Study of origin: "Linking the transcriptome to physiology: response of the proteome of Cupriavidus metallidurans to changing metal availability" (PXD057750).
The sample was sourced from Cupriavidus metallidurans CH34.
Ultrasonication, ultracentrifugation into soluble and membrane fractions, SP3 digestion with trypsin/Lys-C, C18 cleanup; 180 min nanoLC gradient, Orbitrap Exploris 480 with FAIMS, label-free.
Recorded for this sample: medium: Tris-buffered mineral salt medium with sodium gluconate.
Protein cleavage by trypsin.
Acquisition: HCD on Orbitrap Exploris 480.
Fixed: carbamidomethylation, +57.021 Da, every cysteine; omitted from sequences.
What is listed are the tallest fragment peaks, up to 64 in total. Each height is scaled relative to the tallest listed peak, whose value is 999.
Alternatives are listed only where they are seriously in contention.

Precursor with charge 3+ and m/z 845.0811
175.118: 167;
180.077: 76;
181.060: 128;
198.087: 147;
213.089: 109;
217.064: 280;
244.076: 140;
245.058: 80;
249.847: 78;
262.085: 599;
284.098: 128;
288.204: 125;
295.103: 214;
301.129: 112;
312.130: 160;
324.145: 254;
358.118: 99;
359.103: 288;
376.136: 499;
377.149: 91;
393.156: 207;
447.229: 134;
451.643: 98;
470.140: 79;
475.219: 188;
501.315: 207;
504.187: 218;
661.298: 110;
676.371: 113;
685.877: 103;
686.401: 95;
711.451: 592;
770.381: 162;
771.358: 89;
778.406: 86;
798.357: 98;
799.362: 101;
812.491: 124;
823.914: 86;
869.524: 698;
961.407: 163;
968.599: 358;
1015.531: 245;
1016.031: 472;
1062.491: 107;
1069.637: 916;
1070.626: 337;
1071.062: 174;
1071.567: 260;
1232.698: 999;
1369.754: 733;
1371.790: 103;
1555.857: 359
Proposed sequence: M[+15.9949]NNQPDYVWHYTVGTPLAAIAR - 0.99
PTMs: oxidation on M1
Molecular formula: C114H169N31O33S
Monoisotopic mass: 2532.2220 Da
Precursor error: -0.2 ppm
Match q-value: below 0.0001
Protein match: DUF4433 domain-containing protein (Rmet_4193, Q1LFL6)
Location: 1-22
Taxon: Cupriavidus metallidurans
Precursor neutral mass: 2532.221 Da
Assigned peaks: y1 = 175.118, b2-CH4SO = 198.087, int. PD = 213.089, b2-H2O = 244.076, b2-NH3 = 245.058, b2 = 262.085, int. HY = 301.129, b3-CH4SO = 312.130, int. WH = 324.145, b3-H2O = 358.118, b3-NH3 = 359.103, b3 = 376.136, int. PDYV = 475.219, y5 = 501.315, b4 = 504.187, int. PDYVW = 661.298, y13-H2O++ = 676.371, y7 = 711.451, int. PDYVWH = 798.357, int. PDYVWH 13C = 799.362, y8 = 812.491, y9 = 869.524, y10 = 968.599, y18++ = 1015.531, y18++ 13C = 1016.031, y11 = 1069.637, y19-NH3++ = 1071.062, y19-NH3++ 13C = 1071.567, y12 = 1232.698, y13 = 1369.754, y14 = 1555.857